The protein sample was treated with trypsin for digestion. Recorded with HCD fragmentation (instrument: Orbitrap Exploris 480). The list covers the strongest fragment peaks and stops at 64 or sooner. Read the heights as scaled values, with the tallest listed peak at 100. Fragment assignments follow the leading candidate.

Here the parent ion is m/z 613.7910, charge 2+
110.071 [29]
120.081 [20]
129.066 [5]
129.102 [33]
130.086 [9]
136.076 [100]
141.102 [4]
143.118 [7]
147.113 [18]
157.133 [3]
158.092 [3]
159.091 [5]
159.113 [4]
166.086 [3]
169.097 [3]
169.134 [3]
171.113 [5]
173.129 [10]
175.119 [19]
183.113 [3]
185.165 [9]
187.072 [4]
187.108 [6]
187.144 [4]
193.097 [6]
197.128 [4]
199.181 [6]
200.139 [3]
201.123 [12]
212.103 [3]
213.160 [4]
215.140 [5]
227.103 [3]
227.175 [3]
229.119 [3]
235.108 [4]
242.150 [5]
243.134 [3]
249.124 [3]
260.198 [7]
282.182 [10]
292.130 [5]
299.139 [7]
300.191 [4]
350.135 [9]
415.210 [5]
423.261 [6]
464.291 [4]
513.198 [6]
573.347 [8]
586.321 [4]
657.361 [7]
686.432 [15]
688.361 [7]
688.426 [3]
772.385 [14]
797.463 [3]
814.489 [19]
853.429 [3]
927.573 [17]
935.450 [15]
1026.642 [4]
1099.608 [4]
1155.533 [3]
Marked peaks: 147.11 y1 | 260.20 y2 | 423.26 y3 | 586.32 y4 | 657.36 y5 | 772.39 y6 | 935.45 y7 | 1155.53 y9 | 129.07 b2 | 292.13 b3 | 129.10 y1-H2O | 130.09 y1-NH3 | 350.14 internal YDA | 513.20 internal YYDA | 136.08 Imm-Y
Proposed sequence: AGYYDAYYLK, 99%
Chemical formula: C60H79N11O17
Precursor mass error: +1.6 ppm
Matched intensity: 43%
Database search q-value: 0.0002
Precursor neutral mass: 1225.567 Da
Cleavage: one end was not made by the enzyme
Order not fixed by the main ion series: none